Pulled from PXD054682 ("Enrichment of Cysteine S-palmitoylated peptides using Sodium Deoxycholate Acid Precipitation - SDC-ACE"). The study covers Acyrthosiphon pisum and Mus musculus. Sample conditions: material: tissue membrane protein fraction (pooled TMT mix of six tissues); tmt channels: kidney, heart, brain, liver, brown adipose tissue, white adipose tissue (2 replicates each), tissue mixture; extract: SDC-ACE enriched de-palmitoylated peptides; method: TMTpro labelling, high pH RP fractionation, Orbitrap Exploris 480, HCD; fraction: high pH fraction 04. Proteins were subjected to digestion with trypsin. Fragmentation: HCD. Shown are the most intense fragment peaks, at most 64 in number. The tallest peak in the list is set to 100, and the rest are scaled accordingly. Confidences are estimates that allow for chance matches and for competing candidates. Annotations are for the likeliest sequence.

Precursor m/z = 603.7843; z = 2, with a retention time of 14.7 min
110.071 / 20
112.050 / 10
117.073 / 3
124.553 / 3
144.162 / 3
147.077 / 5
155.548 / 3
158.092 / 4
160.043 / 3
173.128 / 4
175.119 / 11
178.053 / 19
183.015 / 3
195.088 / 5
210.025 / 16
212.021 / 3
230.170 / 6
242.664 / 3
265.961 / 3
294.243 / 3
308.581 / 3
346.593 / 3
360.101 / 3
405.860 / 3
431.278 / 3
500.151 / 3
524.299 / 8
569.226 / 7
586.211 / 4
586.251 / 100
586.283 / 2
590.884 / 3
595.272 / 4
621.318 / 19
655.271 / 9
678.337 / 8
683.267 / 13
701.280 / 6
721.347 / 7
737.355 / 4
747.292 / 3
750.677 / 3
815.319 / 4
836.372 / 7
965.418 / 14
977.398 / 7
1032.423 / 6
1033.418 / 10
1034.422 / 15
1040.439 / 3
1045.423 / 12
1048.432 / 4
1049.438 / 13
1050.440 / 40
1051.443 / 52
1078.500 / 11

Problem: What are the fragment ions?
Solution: 175.119 = y1+, 586.251 = y5+, 701.280 = y6+, 815.319 = y8+, 621.318 = b4+, 678.337 = b5+, 158.092 = y1-NH3+, 569.226 = y5-NH3+, 683.267 = y6-H2O+, 595.272 = prec-NH3++, 110.071 = imm(H)

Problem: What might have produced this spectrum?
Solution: (tmtpro)-SGGDGHC(cam)GR (95%)